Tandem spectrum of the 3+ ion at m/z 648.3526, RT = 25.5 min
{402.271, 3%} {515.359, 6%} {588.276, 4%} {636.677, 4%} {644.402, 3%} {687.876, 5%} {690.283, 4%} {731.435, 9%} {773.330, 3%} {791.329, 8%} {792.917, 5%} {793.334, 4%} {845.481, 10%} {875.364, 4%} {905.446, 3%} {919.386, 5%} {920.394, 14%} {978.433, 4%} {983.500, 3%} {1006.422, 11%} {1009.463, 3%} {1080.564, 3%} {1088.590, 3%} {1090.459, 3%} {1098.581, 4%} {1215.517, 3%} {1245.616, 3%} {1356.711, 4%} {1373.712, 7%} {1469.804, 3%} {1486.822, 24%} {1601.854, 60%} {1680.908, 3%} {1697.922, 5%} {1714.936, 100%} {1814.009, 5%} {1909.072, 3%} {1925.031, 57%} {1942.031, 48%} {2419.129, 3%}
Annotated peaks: 402.27 is y3+, 515.36 is y4+, 644.40 is y5+, 731.44 is y6+, 845.48 is y7+, 1088.59 is y10+, 1373.71 is y12+, 1486.82 is y13+, 1601.85 is y14+, 1714.94 is y15+, 1814.01 is y16+, 1098.58 is b10+, 1356.71 is y12-NH3+, 1469.80 is y13-NH3+, 792.92 is y14-NH3++, 1697.92 is y15-NH3+, 1080.56 is b10-H2O+
Likeliest peptide: EVLDLERSGVNSELVKR
Posterior probability: 0.99
Also possible: -
Mods: none
Calculated mass: 1942.0484 Da
Error: -6.4 ppm
Cleavages seen: 11 of 16
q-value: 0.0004
Protein: Protein DEK (DEK, P35659)
Stretches of unproven order: E6-R7, S8-V10, V15-R17

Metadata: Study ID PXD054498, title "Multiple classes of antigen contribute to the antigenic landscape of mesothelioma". Sample: Homo sapiens. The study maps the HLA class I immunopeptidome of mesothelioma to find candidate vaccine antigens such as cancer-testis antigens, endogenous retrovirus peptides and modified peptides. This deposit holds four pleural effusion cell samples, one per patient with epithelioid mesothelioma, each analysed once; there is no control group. Experimental condition: material: pleural effusion cells; clinical group: epithelioid malignant pleural mesothelioma; extract: HLA class I peptides (W6/32 immunoprecipitation). No protease was used to prepare these peptides. The instrument was Bruker Daltonics timsTOF series.